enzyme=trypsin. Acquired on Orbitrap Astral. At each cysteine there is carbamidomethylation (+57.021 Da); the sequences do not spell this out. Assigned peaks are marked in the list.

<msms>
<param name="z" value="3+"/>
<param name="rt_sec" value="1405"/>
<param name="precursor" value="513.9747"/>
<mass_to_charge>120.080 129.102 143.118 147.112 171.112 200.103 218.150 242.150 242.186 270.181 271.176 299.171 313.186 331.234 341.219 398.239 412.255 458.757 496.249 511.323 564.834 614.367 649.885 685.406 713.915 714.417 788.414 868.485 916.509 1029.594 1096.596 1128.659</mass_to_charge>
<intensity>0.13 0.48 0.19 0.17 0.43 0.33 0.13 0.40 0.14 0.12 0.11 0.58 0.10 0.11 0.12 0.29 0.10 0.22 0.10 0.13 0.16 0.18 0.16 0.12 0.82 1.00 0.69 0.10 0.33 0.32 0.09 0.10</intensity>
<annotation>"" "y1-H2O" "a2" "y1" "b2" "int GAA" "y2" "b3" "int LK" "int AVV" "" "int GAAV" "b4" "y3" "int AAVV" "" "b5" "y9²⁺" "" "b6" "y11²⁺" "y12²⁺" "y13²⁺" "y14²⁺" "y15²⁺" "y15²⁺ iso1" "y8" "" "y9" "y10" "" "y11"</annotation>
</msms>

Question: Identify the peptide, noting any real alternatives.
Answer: IGAAVVLKGGDVELAK (0.99)

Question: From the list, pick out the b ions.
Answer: b2, b3, b4, b5 and b6.

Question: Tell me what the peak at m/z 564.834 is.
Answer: Peak at m/z 564.834, assigned y11²⁺: the last 11 residues (VLKGGDVELAK), charge 2+.